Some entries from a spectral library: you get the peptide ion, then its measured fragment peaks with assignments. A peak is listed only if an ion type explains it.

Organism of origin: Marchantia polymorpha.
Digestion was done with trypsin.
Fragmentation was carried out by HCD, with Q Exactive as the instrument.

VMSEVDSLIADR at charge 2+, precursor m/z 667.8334
	203.122 100 <a2>
	1104.562 77 <y10>
	175.120 66 <y1>
	789.411 55 <y7>
	888.473 45 <y8>
	104.053 37 <imm M>
	231.118 37 <b2>
	102.056 36 <imm E>
	361.184 31 <y3>
	674.387 22 <y6>
	1017.529 21 <y9>
Chance of being right: 0.99

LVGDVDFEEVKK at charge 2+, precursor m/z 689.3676
	185.165 100 <a2>
	1165.576 47 <y10>
	129.103 38 <y1-18>
	120.081 34 <imm F>
	213.160 33 <b2>
	894.461 17 <y7>
	147.113 17 <y1>
	583.290 16 <y10^2>
	680.860 12 <precursor-17^2>
	993.538 9 <y8>
	632.825 8 <y11^2>
	779.422 8 <y6>
	385.211 7 <b4>
Chance of being right: 0.99

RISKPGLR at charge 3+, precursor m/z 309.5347
	442.279 100 <y4>
	221.643 99 <y4^2>
	345.225 79 <y3>
	485.322 37 <b4>
	357.226 37 <b3>
	175.120 32 <y1>
	329.231 22 <a3>
	270.194 22 <b2>
	242.198 18 <a2>
	157.109 15 <y1-18>
	112.088 15 <imm R-17>
	468.296 12 <b4-17>
	216.135 12 <SK internal>
	425.252 11 <y4-17>
	303.860 11 <precursor-17^3>
	339.216 10 <b3-18>
	288.204 8 <y2>
	155.082 8 <PG internal>
	198.125 8 <SK-18 internal>
	253.167 7 <b2-17>
	158.093 7 <y1-17>
	291.691 5 <b5^2>
	268.166 5 <PGL internal>
	143.119 5 <GL-28 internal>
	328.198 4 <y3-17>
	171.113 4 <GL internal>
	327.213 4 <y3-18>
Chance of being right: 0.99